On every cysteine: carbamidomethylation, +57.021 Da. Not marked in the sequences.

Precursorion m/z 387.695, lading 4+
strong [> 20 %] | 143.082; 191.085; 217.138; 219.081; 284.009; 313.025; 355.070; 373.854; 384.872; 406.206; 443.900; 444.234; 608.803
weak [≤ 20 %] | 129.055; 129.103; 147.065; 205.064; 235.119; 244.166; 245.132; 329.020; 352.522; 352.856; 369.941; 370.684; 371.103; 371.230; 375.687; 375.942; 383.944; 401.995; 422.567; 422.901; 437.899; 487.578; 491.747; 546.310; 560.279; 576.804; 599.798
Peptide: SMIPHLESGM[Oxidation]KSSK, good, 90%
Elemental formula: C64H110N18O22S2
Monoisotopic mass: 1546.7483 Da
Intensity explained: 60%
Backbone bonds with an ion: 6 of 13
Protein match: Regulator of G-protein signaling 1 (RGS1, Q08116)
Protein's organism: Homo sapiens
Measured neutral mass: 1546.751 Da
Order not shown by the fragments: L6-E7, S8-K14
Annotated peaks: y1-H2O at 129.103, a2 at 191.085, int GM[Oxidation] at 205.064, int MI-CO at 217.138, b2 at 219.081, int PH at 235.119, int MI at 245.132, y7++ at 370.684, y10+++ at 373.854, y11+++ at 406.206, y12+++ at 443.900, y12+++ 13C at 444.234, y13+++ at 487.578, y9++ at 491.747, y10++ at 560.279, y11-CH4SO++ at 576.804, y11-H2O++ at 599.798, y11++ at 608.803

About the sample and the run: Source organism: Homo sapiens. The sample was digested using trypsin. Fragmented using HCD.